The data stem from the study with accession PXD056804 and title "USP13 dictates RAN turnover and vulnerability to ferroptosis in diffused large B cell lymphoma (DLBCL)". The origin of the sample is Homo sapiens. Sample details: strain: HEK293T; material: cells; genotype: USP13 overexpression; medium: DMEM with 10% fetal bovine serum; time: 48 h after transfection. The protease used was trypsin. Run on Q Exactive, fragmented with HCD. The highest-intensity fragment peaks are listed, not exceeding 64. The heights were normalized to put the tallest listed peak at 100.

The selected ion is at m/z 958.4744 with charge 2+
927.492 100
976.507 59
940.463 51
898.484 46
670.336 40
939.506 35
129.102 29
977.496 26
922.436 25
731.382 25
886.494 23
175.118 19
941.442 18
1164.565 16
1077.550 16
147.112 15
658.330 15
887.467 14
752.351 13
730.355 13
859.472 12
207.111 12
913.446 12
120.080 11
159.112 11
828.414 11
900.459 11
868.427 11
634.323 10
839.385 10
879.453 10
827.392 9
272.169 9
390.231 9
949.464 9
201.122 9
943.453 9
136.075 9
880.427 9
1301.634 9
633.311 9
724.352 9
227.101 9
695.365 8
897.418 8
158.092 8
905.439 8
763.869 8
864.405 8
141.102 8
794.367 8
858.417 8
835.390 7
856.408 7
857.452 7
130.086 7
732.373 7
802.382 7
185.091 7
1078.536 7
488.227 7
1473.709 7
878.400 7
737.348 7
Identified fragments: 976.51 (y10); 1077.55 (y11); 752.35 (b7); 839.39 (b8); 879.45 (y9); 949.46 (parent-H2O++); 201.12 (b2); 136.08 (immonium Y); 1301.63 (y13); 695.37 (y7); 905.44 (b18-NH3++); 858.42 (y17++); 737.35 (y15++)
Best candidate: LSLEGDHSTPPSAYGSVKA
Estimated confidence: probable
PTMs: none; Formula: C83H130N22O30; Monoisotopic mass: 1914.9323 Da; Error: +1.0 ppm; Explained intensity: 18%; Cleavages seen: 8 of 18; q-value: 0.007; Observed mass: 1914.934 Da; Order not shown by the fragments: L1-S2, L3-E4, G5-D6, P11-S12, A13-A19